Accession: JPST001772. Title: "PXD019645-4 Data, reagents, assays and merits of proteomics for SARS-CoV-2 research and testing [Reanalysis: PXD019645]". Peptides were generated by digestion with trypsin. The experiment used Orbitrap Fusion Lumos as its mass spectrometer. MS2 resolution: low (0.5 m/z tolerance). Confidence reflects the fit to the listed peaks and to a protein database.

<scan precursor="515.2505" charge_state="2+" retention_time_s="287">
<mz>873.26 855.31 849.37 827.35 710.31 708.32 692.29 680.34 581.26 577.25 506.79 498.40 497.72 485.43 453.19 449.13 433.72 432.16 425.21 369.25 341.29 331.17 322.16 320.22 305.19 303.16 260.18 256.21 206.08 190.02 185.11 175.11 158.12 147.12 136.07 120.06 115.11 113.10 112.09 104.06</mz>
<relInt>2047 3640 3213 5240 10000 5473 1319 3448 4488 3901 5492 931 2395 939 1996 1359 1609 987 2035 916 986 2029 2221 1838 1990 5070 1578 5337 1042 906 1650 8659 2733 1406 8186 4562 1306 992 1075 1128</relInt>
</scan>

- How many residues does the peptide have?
  The peptide has 7 residues.

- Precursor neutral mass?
  1028.486 Da, obtained as 2 × (m/z − 1.00728).

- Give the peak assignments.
  175.11: y1 +R, 322.16: y2 +F, 453.19: y3 +M, 581.26: y4 +Q, 710.31: y5 +E, 433.72: y6++ +R, 320.22: b2 +YR, 449.13: b3 +E, 577.25: b4 +Q, 708.32: b5 +M, 855.31: b6 +F, 158.12: y1-NH3, 305.19: y2-NH3, 692.29: y5-H2O, 303.16: b2-NH3, 432.16: b3-NH3, 104.06: imm(M), 120.06: imm(F)

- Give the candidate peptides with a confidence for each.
  YREQMFR [high, 99%]